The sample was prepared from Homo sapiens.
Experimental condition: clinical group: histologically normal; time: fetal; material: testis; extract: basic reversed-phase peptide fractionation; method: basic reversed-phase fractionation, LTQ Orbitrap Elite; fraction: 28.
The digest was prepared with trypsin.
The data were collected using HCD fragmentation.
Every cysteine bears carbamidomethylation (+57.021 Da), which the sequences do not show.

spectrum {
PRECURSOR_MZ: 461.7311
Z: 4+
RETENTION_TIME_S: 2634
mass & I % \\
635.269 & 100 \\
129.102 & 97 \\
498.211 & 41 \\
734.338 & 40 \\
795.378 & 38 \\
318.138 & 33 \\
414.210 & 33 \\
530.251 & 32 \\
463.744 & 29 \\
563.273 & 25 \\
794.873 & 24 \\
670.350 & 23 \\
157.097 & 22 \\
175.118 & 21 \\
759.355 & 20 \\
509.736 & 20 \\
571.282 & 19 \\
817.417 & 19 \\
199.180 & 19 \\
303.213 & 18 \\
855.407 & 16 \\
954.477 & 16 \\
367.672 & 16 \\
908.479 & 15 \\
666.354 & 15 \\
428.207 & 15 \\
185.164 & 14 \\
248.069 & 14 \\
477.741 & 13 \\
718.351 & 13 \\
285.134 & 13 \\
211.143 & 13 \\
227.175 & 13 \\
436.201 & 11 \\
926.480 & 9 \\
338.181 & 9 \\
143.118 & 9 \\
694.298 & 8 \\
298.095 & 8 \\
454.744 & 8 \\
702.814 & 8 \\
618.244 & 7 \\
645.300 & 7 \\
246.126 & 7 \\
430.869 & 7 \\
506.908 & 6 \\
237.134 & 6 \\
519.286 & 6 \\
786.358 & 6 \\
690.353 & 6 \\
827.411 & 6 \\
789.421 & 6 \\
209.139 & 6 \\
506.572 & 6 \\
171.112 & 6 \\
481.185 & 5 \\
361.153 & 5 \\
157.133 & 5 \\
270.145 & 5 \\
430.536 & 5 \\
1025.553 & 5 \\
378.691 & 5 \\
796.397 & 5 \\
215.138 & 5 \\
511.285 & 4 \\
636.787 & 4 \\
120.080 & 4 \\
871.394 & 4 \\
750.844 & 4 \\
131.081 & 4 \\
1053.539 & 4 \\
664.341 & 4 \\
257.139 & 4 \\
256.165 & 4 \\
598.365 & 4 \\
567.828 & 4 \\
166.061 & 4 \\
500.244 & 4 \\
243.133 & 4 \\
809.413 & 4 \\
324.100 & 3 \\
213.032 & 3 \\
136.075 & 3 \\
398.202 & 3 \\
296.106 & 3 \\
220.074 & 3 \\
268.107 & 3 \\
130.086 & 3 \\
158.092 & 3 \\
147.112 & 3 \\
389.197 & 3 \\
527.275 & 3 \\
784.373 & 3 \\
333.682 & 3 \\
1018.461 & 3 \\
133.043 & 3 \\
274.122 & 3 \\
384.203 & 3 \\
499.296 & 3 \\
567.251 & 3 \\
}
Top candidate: (carb)-IVALDRDFHVHCYR
Match probability: 0.99
Modified residues: carbamylation on the N-terminus
Explained intensity: 61%
Backbone bonds with an ion: 13 of 13
Protein match: Lipoma-preferred partner (LPP, Q93052)
Position in protein: 555-568
Measured neutral mass: 1842.895 Da
Residues whose order the peaks leave open: none
Fragment matches:
120.080  Imm-F
129.102  a(1)
133.043  Imm-C(cam)
136.075  Imm-Y
143.118  int. VA-CO
157.097  b(1)
158.092  y(1)-NH3
171.112  int. VA
175.118  y(1)
209.139  int. HV-CO
237.134  int. HV
256.165  b(2)
257.139  int. FH-CO
285.134  int. FH
296.106  int. CY-CO
298.095  int. HC
318.138  y(4)++
324.100  int. CY
338.181  y(2)
367.672  y(5)++
384.203  int. FHV
430.536  y(9)+++
430.869  y(9)+++ 13C
436.201  y(6)++
481.185  y(3)-NH3
498.211  y(3)
500.244  int. LDRD
506.572  y(11)+++
506.908  y(11)+++ 13C
509.736  y(7)++
530.251  y(12)+++
563.273  y(13)+++
567.251  y(8)++
618.244  y(4)-NH3
635.269  y(4)
636.787  y(9)-NH3++
645.300  y(9)++
694.298  y(10)-NH3++
702.814  y(10)++
734.338  y(5)
750.844  y(11)-NH3++
759.355  y(11)++
786.358  y(12)-NH3++
794.873  y(12)++
795.378  y(12)++ 13C
809.413  b(7)-NH3
871.394  y(6)
1018.461  y(7)